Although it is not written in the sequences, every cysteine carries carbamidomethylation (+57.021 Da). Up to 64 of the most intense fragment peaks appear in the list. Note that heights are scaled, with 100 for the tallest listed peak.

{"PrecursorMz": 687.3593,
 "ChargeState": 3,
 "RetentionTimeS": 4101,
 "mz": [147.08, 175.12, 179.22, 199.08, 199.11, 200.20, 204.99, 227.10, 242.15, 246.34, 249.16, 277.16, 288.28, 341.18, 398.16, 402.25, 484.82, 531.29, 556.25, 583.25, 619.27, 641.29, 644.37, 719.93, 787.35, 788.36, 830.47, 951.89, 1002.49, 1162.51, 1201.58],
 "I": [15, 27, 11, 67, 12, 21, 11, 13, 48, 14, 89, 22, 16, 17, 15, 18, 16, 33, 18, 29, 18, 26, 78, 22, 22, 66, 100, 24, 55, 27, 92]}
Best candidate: QIIPGVSYDEQSVLENIR, probability 90%
Monoisotopic mass: 2059.0586 Da
Error: -1.2 ppm
Explained intensity: 32%
Protein: Laminin subunit alpha-1 (A0A5K4FDV5)
Position in protein: 3220-3237
Taxon: Schistosoma mansoni
Observed mass: 2059.056 Da
Identified fragments: 175.12 [y1], 402.25 [y3], 531.29 [y4], 644.37 [y5], 830.47 [y7], 242.15 [b2], 341.18 [internal PGVS], 619.27 [internal PGVSYD]

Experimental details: The sample derives from Schistosoma mansoni. Conditions of this sample: material: esophageal fragment of adult worm; time: adult, 45 days after mouse infection. Proteins were proteolysed with trypsin. The instrument in this experiment was Q Exactive HF.